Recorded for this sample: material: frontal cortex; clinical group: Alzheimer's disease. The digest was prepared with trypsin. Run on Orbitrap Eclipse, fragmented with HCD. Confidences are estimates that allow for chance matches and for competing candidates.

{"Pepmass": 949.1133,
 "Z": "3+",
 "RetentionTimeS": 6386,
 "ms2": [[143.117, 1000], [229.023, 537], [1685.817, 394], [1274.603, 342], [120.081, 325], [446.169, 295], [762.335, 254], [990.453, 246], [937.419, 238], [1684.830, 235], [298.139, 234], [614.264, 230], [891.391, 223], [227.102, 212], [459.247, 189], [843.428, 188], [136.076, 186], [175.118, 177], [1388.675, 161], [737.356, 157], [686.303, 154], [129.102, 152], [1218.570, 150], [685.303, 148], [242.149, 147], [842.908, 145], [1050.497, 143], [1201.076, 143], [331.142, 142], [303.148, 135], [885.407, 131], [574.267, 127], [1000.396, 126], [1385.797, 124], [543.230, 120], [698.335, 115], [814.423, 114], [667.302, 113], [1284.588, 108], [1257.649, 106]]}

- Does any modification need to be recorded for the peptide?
  Yes. Modification entry: carbamidomethylation on the N-terminus and carbamidomethylation on C2.

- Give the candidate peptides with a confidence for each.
  [+57.0215]-IC[+57.0215]DPGLTAFEPEALGNLVEGMDFHR [probable]

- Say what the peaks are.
  immonium F = 120.081; a1 = 143.117; y1 = 175.118; internal-EP = 227.102; internal-ALG = 242.149; internal-PEA = 298.139; a2 = 303.148; b2 = 331.142; b3 = 446.169; y3 = 459.247; b4 = 543.230; y4 = 574.267; y6 = 762.335; y15^2 = 842.908; b8 = 885.407; y7 = 891.391; y8 = 990.453; y11 = 1274.603; y15 = 1684.830

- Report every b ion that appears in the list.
  b2, b3, b4 and b8.

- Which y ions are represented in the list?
  y1, y3, y4, y6, y7, y8, y11 and y15.

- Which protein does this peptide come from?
  Calcium/calmodulin-dependent protein kinase type II subunit delta (CAMK2D, Q13557), residues 372 to 396.